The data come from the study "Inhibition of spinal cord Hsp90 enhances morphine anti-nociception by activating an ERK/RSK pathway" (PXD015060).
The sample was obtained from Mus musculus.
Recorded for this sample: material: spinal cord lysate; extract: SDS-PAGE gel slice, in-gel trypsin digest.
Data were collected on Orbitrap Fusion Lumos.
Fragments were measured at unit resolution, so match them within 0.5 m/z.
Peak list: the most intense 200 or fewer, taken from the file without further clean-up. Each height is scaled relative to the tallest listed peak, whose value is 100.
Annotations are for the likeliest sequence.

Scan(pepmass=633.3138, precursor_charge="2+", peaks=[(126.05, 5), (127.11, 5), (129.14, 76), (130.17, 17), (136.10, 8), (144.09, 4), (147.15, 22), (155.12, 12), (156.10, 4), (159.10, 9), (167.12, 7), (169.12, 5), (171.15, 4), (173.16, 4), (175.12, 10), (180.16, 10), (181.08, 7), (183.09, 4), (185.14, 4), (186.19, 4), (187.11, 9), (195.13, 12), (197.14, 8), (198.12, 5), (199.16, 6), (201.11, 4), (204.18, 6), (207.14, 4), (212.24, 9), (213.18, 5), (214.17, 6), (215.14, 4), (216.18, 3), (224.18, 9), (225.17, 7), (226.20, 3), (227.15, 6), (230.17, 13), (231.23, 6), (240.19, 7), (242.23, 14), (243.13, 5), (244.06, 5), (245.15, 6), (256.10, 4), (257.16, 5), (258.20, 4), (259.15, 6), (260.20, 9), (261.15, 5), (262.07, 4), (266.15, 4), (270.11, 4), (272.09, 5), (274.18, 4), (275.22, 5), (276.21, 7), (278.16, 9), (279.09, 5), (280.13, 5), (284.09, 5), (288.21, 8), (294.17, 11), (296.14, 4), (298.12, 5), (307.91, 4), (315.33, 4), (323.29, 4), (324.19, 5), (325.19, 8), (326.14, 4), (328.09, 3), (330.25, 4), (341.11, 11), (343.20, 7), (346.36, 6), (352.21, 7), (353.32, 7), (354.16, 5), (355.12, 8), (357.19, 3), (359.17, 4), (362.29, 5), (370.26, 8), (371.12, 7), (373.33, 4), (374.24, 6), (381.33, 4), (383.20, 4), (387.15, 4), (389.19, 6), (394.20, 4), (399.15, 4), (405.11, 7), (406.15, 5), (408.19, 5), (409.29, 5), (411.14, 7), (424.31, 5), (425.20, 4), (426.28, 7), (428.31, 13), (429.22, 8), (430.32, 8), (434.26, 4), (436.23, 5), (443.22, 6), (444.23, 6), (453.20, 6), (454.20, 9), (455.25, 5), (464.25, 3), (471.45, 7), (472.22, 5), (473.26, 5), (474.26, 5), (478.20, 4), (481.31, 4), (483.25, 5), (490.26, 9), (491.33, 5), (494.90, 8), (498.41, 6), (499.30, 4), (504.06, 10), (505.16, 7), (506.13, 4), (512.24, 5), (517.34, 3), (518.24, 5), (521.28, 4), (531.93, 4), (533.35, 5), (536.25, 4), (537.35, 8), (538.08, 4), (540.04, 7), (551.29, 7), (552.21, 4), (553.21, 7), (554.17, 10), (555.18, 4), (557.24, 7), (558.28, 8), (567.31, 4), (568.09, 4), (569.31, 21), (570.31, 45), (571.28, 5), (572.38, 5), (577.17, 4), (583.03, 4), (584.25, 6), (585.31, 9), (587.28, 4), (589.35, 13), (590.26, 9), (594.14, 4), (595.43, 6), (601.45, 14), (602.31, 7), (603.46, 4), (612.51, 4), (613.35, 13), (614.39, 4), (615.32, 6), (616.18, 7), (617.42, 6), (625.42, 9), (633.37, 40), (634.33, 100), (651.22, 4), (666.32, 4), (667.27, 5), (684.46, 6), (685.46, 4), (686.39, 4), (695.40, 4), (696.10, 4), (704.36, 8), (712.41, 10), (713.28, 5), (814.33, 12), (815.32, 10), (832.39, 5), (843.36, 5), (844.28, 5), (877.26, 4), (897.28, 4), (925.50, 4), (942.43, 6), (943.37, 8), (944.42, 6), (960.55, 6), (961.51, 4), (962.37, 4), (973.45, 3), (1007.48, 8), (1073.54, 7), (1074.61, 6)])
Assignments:
147.15 → y1
278.16 → y2
554.17 → y4
569.31 → y9++
242.23 → b2
370.26 → b3
498.41 → b4
613.35 → b5
712.41 → b6
129.14 → y1-H2O
260.20 → y2-H2O
389.19 → y3-H2O
536.25 → y4-H2O
224.18 → b2-H2O
352.21 → b3-H2O
353.32 → b3-NH3
481.31 → b4-NH3
595.43 → b5-H2O
695.40 → b6-NH3
214.17 → a2
555.18 → y4 M+1
614.39 → b5 M+1
713.28 → b6 M+1
First choice: KLQQDVM[+15.9949]EMK 0.90; else KLQQDVMEM[+15.9949]K 0.10
Localization is not certain.
Modified residues: oxidation on M7 | Molecular formula: C52H92N14O18S2 | Monoisotopic mass: 1264.6155 Da | Matched intensity: 18% | Cleavages seen: 8 of 9 | Protein match: Kinesin-like protein KIF21A (Kif21a, Q9QXL2) | Precursor neutral mass: 1264.613 Da | Order taken from the database: M7-E8